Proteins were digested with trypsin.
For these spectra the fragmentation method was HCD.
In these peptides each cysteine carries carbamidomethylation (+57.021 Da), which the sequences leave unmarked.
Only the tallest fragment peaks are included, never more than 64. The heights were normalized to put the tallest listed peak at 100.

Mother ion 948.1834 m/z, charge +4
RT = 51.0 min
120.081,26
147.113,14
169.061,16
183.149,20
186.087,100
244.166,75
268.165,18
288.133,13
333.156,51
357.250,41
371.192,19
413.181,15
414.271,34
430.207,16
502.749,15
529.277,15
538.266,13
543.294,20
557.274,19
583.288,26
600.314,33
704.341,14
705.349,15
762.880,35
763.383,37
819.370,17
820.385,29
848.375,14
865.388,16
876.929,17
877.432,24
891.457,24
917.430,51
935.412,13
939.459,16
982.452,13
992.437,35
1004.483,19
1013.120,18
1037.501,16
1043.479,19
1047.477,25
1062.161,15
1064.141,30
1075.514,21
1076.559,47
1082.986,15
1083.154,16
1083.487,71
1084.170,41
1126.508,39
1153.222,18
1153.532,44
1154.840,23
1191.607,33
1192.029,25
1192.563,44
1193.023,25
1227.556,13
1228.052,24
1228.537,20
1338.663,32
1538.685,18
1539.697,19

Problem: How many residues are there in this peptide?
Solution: Residues: 38.

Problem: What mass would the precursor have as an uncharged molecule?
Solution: The m/z less the proton mass (1.00728), all multiplied by 4, is 3788.704 Da.

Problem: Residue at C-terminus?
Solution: Lysine, K.

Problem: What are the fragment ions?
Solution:
- imm. F, 120.081
- y1, 147.113
- b2-NH3, 169.061
- b2, 186.087
- y2, 244.166
- int PLG, 268.165
- b3, 333.156
- y3, 357.250
- b4-NH3, 413.181
- y4, 414.271
- b4, 430.207
- b5, 543.294
- b6-NH3, 583.288
- b6, 600.314
- y8, 848.375
- y18^2, 917.430
- y9, 935.412
- y10, 992.437
- b11, 1037.501
- y20^2, 1047.477
- y32^3, 1064.141
- y21^2, 1082.986
- y33^3, 1083.154
- y22^2, 1126.508
- y23^2, 1192.029
- y12, 1192.563
- y24^2, 1227.556
- y24^2 13C, 1228.052

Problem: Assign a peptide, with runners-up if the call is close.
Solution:
* ANFPLGPGPEGPMAAMSAMEPHHVNGSLGSGDM[+15.9949]DGLPK 99%

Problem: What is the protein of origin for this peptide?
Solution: Single-stranded DNA-binding protein 4 (SSBP4, Q9BWG4), residues 303 to 340.